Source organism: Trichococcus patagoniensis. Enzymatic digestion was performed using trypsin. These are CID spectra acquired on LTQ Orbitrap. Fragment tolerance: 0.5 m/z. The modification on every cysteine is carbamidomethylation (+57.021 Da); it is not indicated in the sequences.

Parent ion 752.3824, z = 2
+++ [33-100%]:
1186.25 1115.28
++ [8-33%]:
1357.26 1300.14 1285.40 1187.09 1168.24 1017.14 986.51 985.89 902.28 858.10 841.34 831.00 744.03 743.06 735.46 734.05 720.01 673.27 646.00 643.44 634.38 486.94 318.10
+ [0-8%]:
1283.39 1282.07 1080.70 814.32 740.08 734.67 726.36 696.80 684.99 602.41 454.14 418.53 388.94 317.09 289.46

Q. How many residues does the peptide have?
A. Its length is 15 residues.

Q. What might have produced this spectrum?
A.
  M[Oxidation]AVAEQNAADGLLGK | 0.99

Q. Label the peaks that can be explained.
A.
y3	317.09
b3	318.10
b4	388.94
y5	486.94
y13^2	643.44
b6	646.00
y7	673.27
y8	744.03
b8	831.00
y9	858.10
b9	902.28
y10	986.51
b10	1017.14
y11	1115.28
y12-H2O	1168.24
y12	1186.25
y12 13C	1187.09
b13-NH3	1283.39
y13	1285.40
b13	1300.14
b14	1357.26

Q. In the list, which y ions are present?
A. y3, y5, y7, y8, y9, y10, y11, y12 and y13.

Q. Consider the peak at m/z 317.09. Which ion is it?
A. The ion y3 accounts for m/z 317.09: the last 3 residues (LGK), charge 1+.